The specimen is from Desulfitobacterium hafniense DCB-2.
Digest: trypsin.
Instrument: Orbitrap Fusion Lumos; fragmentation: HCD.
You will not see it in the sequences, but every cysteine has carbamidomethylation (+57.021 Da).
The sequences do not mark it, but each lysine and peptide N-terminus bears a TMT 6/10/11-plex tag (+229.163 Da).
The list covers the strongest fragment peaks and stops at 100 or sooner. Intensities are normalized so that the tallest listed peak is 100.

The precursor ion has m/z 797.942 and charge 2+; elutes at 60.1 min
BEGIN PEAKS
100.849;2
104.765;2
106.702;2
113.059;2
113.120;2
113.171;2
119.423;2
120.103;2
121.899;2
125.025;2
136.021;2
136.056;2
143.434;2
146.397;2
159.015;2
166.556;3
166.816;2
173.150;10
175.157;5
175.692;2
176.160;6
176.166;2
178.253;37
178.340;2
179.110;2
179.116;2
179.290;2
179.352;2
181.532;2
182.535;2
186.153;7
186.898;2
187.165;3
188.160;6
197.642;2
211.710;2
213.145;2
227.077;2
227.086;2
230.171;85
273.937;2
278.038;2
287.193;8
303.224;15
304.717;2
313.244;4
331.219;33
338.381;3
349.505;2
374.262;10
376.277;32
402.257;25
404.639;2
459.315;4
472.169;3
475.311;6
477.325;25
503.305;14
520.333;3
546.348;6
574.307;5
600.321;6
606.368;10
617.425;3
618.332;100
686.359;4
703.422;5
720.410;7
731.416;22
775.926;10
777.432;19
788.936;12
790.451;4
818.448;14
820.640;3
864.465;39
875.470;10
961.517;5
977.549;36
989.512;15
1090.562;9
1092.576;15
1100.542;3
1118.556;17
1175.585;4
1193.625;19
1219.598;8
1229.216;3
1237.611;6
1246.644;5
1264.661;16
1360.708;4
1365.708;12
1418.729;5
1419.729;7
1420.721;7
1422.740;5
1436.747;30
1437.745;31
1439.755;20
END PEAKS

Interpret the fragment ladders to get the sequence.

With a charge of 2+, the precursor at m/z 797.942 amounts to 1593.869 Da as a neutral molecule.

y ladder (C-terminus first), start = water + proton (19.018):
y1 376.277: +357.259 = K(+229.16)
y2 477.325: +101.048 = T
y3 606.368: +129.043 = E
y4 720.410: +114.042 = N
y5 777.432: +57.022 = G
y6 864.465: +87.033 = S
y7 977.549: +113.084 = L/I
y8 1092.576: +115.027 = D
y9 1193.625: +101.049 = T
y10 1264.661: +71.036 = A
Mass difference, last y ion to MH+: 330.22 = T with the terminal +229.16

b series, read from the N-terminus, starting from a proton (1.007):
b1 331.219: +330.212 = T with the terminal +229.16
b2 402.257: +71.038 = A
b3 503.305: +101.048 = T
b4 618.332: +115.027 = D
b5 731.416: +113.084 = L/I
b6 818.448: +87.032 = S
b7 875.470: +57.022 = G
b8 989.512: +114.042 = N
b9 1118.556: +129.044 = E
b10 1219.598: +101.042 = T
From the last b ion to the whole peptide (MH+, less water): 357.27 = K(+229.16)

The peptide TATDISGNETK is the match, with a theoretical mass of 1593.862 Da. The mass differences alone cannot distinguish L from I.

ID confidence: 99%
Matched peaks:
- 376.28: y1
- 477.33: y2
- 606.37: y3
- 720.41: y4
- 777.43: y5
- 864.47: y6
- 977.55: y7
- 1092.58: y8
- 1193.63: y9
- 1264.66: y10
- 331.22: b1
- 402.26: b2
- 503.31: b3
- 618.33: b4
- 731.42: b5
- 818.45: b6
- 875.47: b7
- 989.51: b8
- 1118.56: b9
- 1219.60: b10
- 459.32: y2-H2O
- 1246.64: y10-H2O
- 600.32: b4-H2O
- 1100.54: b9-H2O
- 303.22: a1
- 374.26: a2
- 475.31: a3
- 703.42: a5
- 790.45: a6
- 961.52: a8
- 1090.56: a9
- 788.94: precursor-H2O²⁺
- 230.17: tag ion